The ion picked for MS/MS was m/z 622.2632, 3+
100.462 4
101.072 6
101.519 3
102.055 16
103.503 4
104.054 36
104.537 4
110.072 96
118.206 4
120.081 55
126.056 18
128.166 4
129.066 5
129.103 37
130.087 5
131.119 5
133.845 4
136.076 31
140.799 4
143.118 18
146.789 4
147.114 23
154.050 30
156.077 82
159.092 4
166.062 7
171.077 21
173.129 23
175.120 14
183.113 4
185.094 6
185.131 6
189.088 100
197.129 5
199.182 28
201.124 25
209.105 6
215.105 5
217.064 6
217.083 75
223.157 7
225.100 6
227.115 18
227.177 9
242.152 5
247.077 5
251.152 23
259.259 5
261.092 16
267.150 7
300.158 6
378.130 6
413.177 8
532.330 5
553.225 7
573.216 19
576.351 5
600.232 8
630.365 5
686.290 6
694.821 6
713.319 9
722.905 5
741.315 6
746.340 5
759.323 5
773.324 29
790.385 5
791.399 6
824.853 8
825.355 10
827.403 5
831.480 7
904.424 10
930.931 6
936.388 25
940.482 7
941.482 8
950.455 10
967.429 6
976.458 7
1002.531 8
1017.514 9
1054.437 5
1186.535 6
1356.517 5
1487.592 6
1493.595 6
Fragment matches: 189.088 is a(2), 110.072 is immonium H, 156.077 is y(1), 217.083 is b(2), 104.054 is immonium M, 136.076 is immonium Y, 773.324 is y(7), 201.124 is int(SL), 936.388 is y(8), 173.129 is int(SL-CO), 251.152 is int(HL), 573.216 is y(5), 227.115 is y(2), 261.092 is int(EM), 102.055 is immonium E, 825.355 is y(14) 2+ 13C, 824.853 is y(14) 2+, 413.177 is y(4), 223.157 is int(HL-CO), 694.821 is y(12) 2+, 686.290 is y(6), 1186.535 is y(10), 209.105 is y(2)-H2O, 759.323 is y(13) 2+, 183.113 is int(SL-H2O)
Sequences that fit:
* SEMEMAHLYSLC[+57.0215]DAAH [almost certain, 99%]
Chemical formula: C77H117N21O27S3
Precursor error: +4.7 ppm
Intensity explained: 55%
Bond coverage: 11 of 15
Protein match: Mitochondrial import receptor subunit TOM70 (TOMM70, O94826)
Protein positions: 577-592
Order not fixed by the main ion series: S1-E2, M5-A6, H7-L8, D13-A14

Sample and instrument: Organism of origin: Homo sapiens. Conditions of this sample: material: cell line. MS2 fragmentation method: HCD.